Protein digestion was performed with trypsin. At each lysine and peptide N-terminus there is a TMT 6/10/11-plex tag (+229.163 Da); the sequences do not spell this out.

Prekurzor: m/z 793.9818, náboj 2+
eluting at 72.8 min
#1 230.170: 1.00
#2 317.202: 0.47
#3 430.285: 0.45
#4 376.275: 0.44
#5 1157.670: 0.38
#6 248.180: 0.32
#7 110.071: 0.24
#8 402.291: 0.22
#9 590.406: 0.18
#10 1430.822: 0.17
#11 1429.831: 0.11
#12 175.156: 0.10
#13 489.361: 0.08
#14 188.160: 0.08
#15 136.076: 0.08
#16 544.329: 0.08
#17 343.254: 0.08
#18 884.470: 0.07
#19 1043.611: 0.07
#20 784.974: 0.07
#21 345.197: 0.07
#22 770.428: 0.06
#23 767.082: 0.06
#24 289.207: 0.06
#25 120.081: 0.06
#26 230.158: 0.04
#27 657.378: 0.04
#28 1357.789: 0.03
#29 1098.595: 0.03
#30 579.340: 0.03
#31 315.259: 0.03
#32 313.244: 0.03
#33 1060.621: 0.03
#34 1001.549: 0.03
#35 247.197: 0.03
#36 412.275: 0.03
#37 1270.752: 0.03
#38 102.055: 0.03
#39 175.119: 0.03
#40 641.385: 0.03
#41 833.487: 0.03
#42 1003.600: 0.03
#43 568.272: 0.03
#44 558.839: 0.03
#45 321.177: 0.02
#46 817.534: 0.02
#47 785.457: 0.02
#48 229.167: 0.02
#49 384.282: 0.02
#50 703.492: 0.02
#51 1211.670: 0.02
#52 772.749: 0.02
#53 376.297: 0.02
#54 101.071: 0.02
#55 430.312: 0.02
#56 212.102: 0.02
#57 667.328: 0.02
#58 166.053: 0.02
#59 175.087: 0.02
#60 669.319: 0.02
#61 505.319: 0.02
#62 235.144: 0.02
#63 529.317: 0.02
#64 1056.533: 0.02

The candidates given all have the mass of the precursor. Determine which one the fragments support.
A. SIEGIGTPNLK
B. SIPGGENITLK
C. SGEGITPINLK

B: SIPGGENITLK. b and y ions matched in the spectrum: 9 for A, 17 for B and 6 for C.

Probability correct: 99%
What each peak is:
230.170  cleaved tag
317.202  b1
430.285  b2
376.275  y1
1157.670  y9
402.291  a2
590.406  y3
489.361  y2
884.470  b7
784.974  precursor-H2O++
770.428  b6
289.207  a1
1098.595  b9
579.340  y9++
1060.621  y8
412.275  b2-H2O
1270.752  y10
102.055  immonium E
641.385  b5
1003.600  y7
568.272  internal PGGENI
817.534  y5
785.457  precursor-NH3++
703.492  y4
1211.670  b10
212.102  internal PGG